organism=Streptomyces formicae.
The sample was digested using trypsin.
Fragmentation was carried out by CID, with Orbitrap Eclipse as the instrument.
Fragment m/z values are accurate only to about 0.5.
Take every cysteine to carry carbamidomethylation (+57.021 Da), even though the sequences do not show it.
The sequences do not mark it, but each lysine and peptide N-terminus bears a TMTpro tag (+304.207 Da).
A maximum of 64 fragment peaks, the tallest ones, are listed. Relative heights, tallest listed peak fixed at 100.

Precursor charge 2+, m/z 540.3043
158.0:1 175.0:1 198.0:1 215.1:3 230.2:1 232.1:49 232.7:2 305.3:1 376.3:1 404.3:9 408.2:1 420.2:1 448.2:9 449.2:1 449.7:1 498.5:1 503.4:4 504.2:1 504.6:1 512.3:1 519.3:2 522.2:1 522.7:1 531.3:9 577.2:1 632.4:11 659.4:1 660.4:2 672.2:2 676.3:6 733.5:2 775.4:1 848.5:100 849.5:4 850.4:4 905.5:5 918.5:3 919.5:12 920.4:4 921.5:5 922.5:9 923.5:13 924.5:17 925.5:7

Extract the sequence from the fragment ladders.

Converting the precursor at m/z 540.3043 (2+) to neutral mass gives 1078.594 Da.

y ladder from the C-terminus, baseline water + proton = 19.018:
y2 232.1: +213.1 = a gap that fits G + R, or N + V (order open)
y4 448.2: +216.1 = a gap that fits D + T, or E + S (order open)
y6 676.3: +228.1 = a gap that fits D + L/I, or E + V, or M + P, or N + N (order open)
Interval from the last y ion to the full peptide (MH+): 403.3 = V with the terminal +304.21

Beginning at a proton (1.007), read the b ions from the N-terminus:
b1 404.3: +403.3 = V with the terminal +304.21
b2 503.4: +99.1 = V
b3 632.4: +129.0 = E
b4 733.5: +101.1 = T
b5 848.5: +115.0 = D
b6 905.5: +57.0 = G
Between the last b ion and the whole peptide (MH+ - H2O): 156.1 = R

It matches VVETDGR, which is 1078.594 Da by calculation.

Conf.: 99%
Annotation: 215.1 (y2-NH3), 232.1 (y2), 404.3 (b1), 448.2 (y4), 449.2 (y4 isotope), 503.4 (b2), 531.3 (precursor-H2O 2+), 632.4 (b3), 676.3 (y6), 733.5 (b4), 848.5 (b5), 849.5 (b5 isotope), 905.5 (b6)